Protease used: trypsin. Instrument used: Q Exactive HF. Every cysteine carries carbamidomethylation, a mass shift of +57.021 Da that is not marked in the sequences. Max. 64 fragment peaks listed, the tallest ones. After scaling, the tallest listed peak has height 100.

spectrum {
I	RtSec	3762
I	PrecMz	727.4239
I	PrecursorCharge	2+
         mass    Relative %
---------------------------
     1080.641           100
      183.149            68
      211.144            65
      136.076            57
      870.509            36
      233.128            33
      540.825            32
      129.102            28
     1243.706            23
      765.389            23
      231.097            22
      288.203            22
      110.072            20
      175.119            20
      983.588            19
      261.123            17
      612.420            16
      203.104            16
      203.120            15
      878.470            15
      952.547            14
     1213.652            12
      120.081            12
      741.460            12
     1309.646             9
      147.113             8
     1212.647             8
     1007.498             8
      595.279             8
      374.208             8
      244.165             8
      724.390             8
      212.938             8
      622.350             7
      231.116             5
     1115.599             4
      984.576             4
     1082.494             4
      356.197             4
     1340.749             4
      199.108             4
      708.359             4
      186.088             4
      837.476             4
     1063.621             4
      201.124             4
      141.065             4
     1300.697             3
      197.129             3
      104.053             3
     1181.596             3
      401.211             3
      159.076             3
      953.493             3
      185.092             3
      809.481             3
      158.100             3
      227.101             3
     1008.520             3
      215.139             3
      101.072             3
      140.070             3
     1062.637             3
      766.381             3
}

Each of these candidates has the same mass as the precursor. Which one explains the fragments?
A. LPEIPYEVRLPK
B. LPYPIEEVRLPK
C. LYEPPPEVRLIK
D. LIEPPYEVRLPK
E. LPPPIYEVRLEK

Select B (LPYPIEEVRLPK). Looking at matched b and y ions, we get 8 for A, 13 for B, 2 for C, 5 for D and 5 for E.

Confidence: confident, 99%
Fragment ions: [(147.113, "y1"), (244.165, "y2"), (612.420, "y5"), (741.460, "y6"), (870.509, "y7"), (983.588, "y8"), (1080.641, "y9"), (540.825, "y9++"), (1243.706, "y10"), (622.350, "y10++"), (1340.749, "y11"), (211.144, "b2"), (374.208, "b3"), (129.102, "y1-H2O"), (1062.637, "y9-H2O"), (1063.621, "y9-NH3"), (356.197, "b3-H2O"), (183.149, "a2"), (233.128, "internal PY-CO"), (261.123, "internal PY"), (136.076, "imm(Y)")]